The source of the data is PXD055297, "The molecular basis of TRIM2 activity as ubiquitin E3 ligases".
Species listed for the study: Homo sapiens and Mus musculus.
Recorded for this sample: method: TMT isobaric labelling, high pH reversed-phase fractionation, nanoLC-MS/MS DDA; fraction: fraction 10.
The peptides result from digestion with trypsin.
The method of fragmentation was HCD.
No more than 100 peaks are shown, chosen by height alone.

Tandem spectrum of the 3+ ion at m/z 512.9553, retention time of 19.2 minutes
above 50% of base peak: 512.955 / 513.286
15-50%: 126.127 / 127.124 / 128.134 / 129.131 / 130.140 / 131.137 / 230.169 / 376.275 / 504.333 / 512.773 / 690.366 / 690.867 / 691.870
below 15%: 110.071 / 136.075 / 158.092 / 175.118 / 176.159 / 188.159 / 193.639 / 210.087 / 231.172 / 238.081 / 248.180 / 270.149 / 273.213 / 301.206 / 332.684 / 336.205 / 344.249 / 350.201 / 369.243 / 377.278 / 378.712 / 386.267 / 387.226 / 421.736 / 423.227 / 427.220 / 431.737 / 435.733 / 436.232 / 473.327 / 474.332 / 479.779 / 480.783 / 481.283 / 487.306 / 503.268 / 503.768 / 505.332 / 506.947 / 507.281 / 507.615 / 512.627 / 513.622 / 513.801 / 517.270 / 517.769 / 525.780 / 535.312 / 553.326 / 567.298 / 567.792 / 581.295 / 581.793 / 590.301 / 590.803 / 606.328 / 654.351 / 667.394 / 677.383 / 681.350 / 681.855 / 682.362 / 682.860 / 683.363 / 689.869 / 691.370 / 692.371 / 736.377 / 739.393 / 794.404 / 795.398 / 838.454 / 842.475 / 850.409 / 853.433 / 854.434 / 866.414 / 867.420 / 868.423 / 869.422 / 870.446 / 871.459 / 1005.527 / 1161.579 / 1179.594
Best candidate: [TMT6plex]-RPSEGNYQK[TMT6plex] (prob. 0.99)
PTMs: a TMT 6/10/11-plex tag on the N-terminus and a TMT 6/10/11-plex tag on K9; Chemical formula: C61[13C]8H111N17[15N]2O20; Error: -1.4 ppm; Order taken from the database: P2-E4
Fragment ions:
y1+	376.275
y2+	504.333
y3+	667.394
y5+	838.454
b1+	386.267
b1++	193.639
b4++	350.201
b5++	378.712
b6++	435.733
b7++	517.270
b8+	1161.579
b8++	581.295
y2-NH3+	487.306
y8-H2O++	567.298
b3-NH3+	553.326
b5-NH3+	739.393
b6-NH3+	853.433
b6-NH3++	427.220
p-H2O+++	506.947
p-NH3+++	507.281
p+++	512.955
imm. Y	136.075
cleaved tag	230.169
reporter ion	126.127
reporter ion	127.124
reporter ion	128.134
reporter ion	129.131
reporter ion	130.140
reporter ion	131.137
cleaved tag iso1	231.172
y1+ iso1	377.278
b6++ iso1	436.232
y2+ iso1	505.332
p-NH3+++ iso1	507.615
p+++ iso1	513.286
p+++ iso2	513.622
b7++ iso1	517.769
b8++ iso1	581.793
b6-NH3+ iso1	854.434